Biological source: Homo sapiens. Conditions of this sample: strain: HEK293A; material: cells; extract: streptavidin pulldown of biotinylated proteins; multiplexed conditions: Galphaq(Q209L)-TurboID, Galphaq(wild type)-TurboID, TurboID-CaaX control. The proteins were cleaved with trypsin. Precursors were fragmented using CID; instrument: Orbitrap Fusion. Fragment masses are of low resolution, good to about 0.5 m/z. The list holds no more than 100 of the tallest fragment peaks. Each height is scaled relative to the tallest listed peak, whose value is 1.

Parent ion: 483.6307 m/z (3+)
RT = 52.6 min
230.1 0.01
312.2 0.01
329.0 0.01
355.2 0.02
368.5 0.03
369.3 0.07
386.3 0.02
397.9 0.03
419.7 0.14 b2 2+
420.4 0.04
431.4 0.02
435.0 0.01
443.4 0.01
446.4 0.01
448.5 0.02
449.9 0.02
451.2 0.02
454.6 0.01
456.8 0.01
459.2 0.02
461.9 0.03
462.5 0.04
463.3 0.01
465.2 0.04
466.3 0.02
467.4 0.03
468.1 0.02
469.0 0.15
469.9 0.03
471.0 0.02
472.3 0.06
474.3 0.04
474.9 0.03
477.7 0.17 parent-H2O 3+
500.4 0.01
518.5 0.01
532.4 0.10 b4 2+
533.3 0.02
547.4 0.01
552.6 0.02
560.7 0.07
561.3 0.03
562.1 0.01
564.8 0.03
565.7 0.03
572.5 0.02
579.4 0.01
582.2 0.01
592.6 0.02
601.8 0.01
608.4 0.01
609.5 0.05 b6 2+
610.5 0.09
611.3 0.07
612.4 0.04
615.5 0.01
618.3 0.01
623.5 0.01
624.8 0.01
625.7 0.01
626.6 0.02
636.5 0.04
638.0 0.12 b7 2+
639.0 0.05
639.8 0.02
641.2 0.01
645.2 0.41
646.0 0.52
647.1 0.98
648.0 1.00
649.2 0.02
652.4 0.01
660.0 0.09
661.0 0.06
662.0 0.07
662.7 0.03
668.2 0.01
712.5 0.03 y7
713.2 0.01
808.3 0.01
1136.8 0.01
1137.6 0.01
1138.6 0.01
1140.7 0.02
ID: (+304.21)-K(+304.21)TPQGPGR
How sure: strong, 90%
Mods: a TMTpro tag on the N-terminus and a TMTpro tag on K1 | Share of listed intensity explained: 11% | Bonds covered: 5 of 7 | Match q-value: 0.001 | Organism: Homo sapiens | Measured neutral mass: 1447.870 Da | Stretches of unproven order: P3-Q4, G5-P6